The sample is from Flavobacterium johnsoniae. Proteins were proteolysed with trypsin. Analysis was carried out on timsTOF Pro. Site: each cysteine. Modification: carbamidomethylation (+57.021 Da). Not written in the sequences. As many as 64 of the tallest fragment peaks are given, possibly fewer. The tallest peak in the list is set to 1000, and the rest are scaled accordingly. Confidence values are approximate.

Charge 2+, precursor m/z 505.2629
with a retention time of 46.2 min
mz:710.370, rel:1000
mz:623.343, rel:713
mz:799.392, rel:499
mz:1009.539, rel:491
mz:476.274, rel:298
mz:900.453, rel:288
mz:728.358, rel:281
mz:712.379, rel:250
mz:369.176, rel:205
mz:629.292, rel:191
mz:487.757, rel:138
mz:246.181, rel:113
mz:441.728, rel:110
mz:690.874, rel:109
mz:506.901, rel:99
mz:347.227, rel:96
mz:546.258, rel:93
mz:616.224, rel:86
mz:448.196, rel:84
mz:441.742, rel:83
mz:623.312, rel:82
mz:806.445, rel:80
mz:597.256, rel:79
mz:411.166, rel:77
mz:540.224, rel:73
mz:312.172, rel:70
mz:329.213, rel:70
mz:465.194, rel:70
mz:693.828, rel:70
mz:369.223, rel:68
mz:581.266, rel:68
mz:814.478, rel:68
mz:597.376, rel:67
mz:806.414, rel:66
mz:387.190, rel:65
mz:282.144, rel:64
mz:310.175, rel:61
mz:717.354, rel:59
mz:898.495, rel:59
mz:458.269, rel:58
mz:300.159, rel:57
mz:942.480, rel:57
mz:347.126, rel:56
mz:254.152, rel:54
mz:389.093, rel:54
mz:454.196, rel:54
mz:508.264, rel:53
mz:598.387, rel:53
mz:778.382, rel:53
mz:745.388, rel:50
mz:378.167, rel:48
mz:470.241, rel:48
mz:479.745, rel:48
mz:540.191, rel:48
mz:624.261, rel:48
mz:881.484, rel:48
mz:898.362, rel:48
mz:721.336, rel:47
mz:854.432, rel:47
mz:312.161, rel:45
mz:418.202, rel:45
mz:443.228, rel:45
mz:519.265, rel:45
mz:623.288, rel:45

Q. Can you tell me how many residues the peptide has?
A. 9 residues long.

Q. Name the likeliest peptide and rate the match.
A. EGLSFETVK
Probability correct: 0.99

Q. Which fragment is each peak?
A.
| m/z | ion |
|---|---|
| 246.181 | y2 |
| 282.144 | b3-H2O |
| 300.159 | b3 |
| 312.172 | y5(2+) |
| 329.213 | y3-H2O |
| 347.227 | y3 |
| 369.176 | b4-H2O |
| 378.167 | int(FET) |
| 387.190 | b4 |
| 458.269 | y4-H2O |
| 476.274 | y4 |
| 623.343 | y5 |
| 710.370 | y6 |
| 806.445 | y7-NH3 |

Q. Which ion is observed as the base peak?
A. The signal at m/z 710.370 is annotated y6: the last 6 residues (SFETVK), charge 1+.

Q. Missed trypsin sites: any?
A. Missed sites: 0.

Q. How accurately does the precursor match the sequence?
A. Compared with the calculated m/z (505.2637), the error amounts to -1.5 ppm.